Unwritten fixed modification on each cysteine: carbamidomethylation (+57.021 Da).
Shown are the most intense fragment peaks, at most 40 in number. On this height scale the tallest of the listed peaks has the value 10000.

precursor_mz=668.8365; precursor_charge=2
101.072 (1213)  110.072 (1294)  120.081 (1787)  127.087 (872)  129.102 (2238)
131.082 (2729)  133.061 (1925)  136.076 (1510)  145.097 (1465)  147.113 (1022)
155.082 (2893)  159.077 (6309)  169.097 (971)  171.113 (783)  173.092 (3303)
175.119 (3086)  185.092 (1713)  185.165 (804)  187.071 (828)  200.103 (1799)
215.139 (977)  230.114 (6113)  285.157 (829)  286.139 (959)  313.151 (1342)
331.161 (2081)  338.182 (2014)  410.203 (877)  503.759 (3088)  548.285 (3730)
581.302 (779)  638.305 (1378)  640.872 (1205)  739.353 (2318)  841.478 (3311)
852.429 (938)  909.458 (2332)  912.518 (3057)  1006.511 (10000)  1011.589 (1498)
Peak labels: 1006.511 [y8]; 159.077 [b2]; 230.114 [b3]; 173.092 [int(AT)]; 503.759 [y8 2+]; 175.119 [y1]; 155.082 [int(PG)]; 131.082 [a2]; 909.458 [y7]; 739.353 [y5]; 331.161 [b4]; 338.182 [y2]; 136.076 [immonium Y]; 145.097 [int(AT-CO)]; 638.305 [y4]; 313.151 [b4-H2O]; 215.139 [int(LT)]; 852.429 [y6]; 410.203 [b5-H2O]; 127.087 [int(PG-CO)]; 171.113 [int(GL)]
ID: SAATPGLTWNYR, 0.99
PTMs: none | Molecular formula: C60H89N17O18 | Mass error: +1.0 ppm | Share of listed intensity explained: 65% | Backbone bonds with an ion: 9 of 11 | Order taken from the database: S1-A2, W9-N10

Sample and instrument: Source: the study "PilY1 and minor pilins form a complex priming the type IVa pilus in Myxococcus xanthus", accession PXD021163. The sample originates from Myxococcus xanthus DK 1622. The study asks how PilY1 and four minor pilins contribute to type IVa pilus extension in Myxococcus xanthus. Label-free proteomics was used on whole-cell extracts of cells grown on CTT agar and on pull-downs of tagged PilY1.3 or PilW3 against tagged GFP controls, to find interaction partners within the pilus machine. Proteins were proteolysed with trypsin. Analysis was carried out on Q Exactive.